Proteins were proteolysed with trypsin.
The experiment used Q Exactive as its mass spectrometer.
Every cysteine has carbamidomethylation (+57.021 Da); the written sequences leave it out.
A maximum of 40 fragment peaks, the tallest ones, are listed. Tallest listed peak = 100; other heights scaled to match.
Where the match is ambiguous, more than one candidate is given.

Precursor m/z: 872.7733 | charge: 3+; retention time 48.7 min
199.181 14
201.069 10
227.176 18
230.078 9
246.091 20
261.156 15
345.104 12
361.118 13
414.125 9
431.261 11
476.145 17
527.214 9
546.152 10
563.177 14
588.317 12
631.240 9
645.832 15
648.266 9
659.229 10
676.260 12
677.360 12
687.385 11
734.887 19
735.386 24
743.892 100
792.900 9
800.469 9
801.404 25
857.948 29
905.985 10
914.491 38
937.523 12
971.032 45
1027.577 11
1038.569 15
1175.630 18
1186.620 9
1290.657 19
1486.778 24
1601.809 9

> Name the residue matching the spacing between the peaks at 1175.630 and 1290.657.
The residue mass of asparagine (N) with deamidation is 115.027, which matches the gap of 115.027.

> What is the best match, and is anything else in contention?
#1 MNDDSIIILDPVN[+0.9840]HTHIQQGLNK, secure, 99%

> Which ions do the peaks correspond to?
199.181 -> internal II-CO, 227.176 -> internal II, 230.078 -> internal ND, 246.091 -> b2, 261.156 -> y2, 345.104 -> internal NDD, 361.118 -> b3, 431.261 -> y4, 476.145 -> b4, 546.152 -> b5-NH3, 563.177 -> b5, 588.317 -> y10 2+, 645.832 -> y11 2+, 648.266 -> a6, 659.229 -> b6-NH3, 676.260 -> b6, 687.385 -> y6, 734.887 -> y13-H2O 2+, 735.386 -> y13-NH3 2+, 743.892 -> y13 2+, 792.900 -> y14-NH3 2+, 800.469 -> y7, 801.404 -> y14 2+, 857.948 -> y15 2+, 905.985 -> y16-NH3 2+, 914.491 -> y16 2+, 937.523 -> y8, 971.032 -> y17 2+, 1027.577 -> y18 2+, 1038.569 -> y9, 1175.630 -> y10, 1290.657 -> y11, 1486.778 -> y13, 1601.809 -> y14